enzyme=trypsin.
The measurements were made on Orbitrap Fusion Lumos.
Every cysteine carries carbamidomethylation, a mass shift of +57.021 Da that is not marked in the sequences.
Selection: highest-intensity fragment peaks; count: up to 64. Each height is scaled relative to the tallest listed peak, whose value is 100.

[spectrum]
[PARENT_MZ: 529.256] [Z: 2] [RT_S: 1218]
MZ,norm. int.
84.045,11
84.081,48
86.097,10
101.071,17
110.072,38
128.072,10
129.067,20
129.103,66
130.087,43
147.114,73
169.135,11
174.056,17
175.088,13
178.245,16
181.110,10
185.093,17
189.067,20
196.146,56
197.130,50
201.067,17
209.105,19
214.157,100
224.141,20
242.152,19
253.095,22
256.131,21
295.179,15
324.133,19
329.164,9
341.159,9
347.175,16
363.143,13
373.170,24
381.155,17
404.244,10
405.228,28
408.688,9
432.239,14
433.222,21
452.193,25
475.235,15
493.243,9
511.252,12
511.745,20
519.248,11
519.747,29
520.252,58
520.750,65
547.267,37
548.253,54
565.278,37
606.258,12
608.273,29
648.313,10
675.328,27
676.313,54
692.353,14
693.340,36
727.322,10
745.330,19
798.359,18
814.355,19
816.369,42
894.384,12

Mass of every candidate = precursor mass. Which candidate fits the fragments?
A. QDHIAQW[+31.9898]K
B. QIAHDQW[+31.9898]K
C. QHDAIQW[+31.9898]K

B, QIAHDQW[+31.9898]K. The number of matched b and y ions is 6 for A, 11 for B and 7 for C.

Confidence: fairly high
Identified fragments:
Imm-Q-NH3	84.045
Imm-K-NH3	84.081
Imm-L/I	86.097
a1	101.071
Imm-H	110.072
y1-H2O	129.103
y1-NH3	130.087
y1	147.114
int AH-CO	181.110
int AH	209.105
a2	214.157
b2-H2O	224.141
b2	242.152
int HD	253.095
b3-H2O	295.179
int AHD	324.133
b6++	347.175
y5++	373.170
int HDQ	381.155
y6++	408.688
b4-H2O	432.239
b4-NH3	433.222
int AHDQ	452.193
y3-H2O	475.235
y3	493.243
precursor-H2O++	520.252
precursor-NH3++	520.750
b5-H2O	547.267
b5-NH3	548.253
b5	565.278
y4	608.273
b6-H2O	675.328
b6-NH3	676.313
b6	693.340
y5-H2O	727.322
y5	745.330
y6-H2O	798.359
y6	816.369
b7-NH3	894.384